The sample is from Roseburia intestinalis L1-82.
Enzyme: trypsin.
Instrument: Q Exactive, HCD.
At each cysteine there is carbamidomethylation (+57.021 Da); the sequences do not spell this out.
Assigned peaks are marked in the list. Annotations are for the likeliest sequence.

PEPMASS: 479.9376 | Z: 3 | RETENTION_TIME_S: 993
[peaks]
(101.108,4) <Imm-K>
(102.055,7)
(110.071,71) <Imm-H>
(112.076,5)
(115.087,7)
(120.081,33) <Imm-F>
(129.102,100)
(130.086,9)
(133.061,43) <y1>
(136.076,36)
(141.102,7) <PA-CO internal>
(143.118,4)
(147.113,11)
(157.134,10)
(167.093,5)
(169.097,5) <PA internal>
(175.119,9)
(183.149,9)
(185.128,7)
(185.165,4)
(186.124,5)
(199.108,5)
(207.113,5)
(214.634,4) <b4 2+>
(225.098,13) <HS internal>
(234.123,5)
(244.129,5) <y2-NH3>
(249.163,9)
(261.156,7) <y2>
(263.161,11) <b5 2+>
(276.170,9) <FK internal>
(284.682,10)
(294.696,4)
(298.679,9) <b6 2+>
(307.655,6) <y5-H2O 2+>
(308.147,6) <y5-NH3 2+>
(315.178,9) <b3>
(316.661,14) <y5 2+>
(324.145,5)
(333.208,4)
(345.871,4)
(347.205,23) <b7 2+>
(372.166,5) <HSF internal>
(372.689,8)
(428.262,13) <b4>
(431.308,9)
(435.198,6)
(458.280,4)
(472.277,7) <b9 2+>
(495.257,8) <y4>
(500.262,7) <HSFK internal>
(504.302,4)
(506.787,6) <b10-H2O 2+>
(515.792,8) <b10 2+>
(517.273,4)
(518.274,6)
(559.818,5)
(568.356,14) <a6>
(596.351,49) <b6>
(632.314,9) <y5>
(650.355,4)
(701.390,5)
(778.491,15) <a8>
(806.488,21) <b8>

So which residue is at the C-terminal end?
Asparagine (N)

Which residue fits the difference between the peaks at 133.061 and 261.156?
The separation is 128.095, consistent with lysine (K) at residue mass 128.095.

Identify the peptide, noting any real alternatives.
TGRIPAPIHSFKN, 0.99

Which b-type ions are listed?
b3, b4, b5, b6, b7, b8, b9 and b10.

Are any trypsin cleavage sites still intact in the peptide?
It contains 2, located after R3 and K12.